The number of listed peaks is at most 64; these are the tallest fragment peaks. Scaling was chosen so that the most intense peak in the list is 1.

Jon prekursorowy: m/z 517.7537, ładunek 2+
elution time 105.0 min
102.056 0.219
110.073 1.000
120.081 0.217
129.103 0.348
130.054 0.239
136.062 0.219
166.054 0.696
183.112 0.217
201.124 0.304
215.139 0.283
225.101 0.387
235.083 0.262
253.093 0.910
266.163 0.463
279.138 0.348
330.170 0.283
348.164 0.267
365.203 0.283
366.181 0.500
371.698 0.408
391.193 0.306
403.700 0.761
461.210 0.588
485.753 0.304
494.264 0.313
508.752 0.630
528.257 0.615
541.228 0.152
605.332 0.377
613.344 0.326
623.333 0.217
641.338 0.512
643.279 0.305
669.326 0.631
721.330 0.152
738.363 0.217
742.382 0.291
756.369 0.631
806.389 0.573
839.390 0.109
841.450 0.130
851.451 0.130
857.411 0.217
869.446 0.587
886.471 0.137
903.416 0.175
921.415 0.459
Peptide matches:
#1 IDHKFDLM[+15.9949] [50%]
#2 LDHKFDLM[+15.9949] [50%]
The I/L forms fit the peaks equally well.
Ions assigned (top candidate): 166.05 = y1 | 279.14 = y2 | 541.23 = y4 | 669.33 = y5 | 806.39 = y6 | 403.70 = y6^2 | 921.42 = y7 | 461.21 = y7^2 | 366.18 = b3 | 494.26 = b4 | 641.34 = b5 | 756.37 = b6 | 869.45 = b7 | 102.06 = y1-CH4SO | 215.14 = y2-CH4SO | 605.33 = y5-CH4SO | 371.70 = y6-CH4SO^2 | 857.41 = y7-CH4SO | 903.42 = y7-H2O | 348.16 = b3-H2O | 623.33 = b5-H2O | 738.36 = b6-H2O | 851.45 = b7-H2O | 201.12 = a2 | 613.34 = a5 | 485.75 = parent-CH4SO^2 | 508.75 = parent-H2O^2 | 253.09 = int. DH | 266.16 = int. HK | 528.26 = int. DHKF | 110.07 = imm H | 120.08 = imm F

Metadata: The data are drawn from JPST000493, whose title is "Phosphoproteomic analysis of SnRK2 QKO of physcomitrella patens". Conditions of this sample: organism: Physcomitrella patens. enzyme=trypsin. Spectra from TripleTOF 5600.